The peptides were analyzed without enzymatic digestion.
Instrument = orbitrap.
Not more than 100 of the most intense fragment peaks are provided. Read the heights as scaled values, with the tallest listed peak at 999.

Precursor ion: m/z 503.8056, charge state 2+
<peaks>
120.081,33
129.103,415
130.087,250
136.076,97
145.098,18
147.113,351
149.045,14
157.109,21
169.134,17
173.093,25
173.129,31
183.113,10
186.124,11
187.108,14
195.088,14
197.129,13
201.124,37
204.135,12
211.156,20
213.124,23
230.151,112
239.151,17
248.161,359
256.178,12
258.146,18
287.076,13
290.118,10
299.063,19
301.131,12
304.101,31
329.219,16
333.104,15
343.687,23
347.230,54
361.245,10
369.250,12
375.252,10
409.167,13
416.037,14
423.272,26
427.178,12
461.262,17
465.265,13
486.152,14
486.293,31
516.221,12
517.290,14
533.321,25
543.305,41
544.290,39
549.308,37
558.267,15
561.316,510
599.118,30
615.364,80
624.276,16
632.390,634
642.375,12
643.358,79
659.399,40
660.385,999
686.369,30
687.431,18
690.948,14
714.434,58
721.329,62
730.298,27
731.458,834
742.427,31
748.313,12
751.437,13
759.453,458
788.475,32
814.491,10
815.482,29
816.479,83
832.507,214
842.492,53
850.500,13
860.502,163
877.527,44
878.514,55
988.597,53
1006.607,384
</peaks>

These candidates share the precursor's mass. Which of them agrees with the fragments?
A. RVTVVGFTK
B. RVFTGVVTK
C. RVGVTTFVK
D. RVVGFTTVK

Answer: B, RVFTGVVTK.

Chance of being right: 99%
Identified fragments: b6 at 660.385; a7 at 731.458; a6 at 632.390; b5 at 561.316; b7 at 759.453; y1-18 at 129.103; precursor at 1006.607; y2 at 248.161; y1 at 147.113; y1-17 at 130.087; a8 at 832.507; b8 at 860.502; y2-18 at 230.151; b6-17 at 643.358; y3 at 347.230; b8-18 at 842.492; b5-18 at 543.305; b5-17 at 544.290; internal VT at 201.124; imm. F at 120.081; y5-17 at 486.293; internal VT-28 at 173.129; b7-17 at 742.427; a5 at 533.321; internal TGV at 258.146; b2-17 at 239.151; y3-18 at 329.219; y7 at 751.437; y8 at 850.500; b6-18 at 642.375; b2 at 256.178; a3 at 375.252; internal VT-18 at 183.113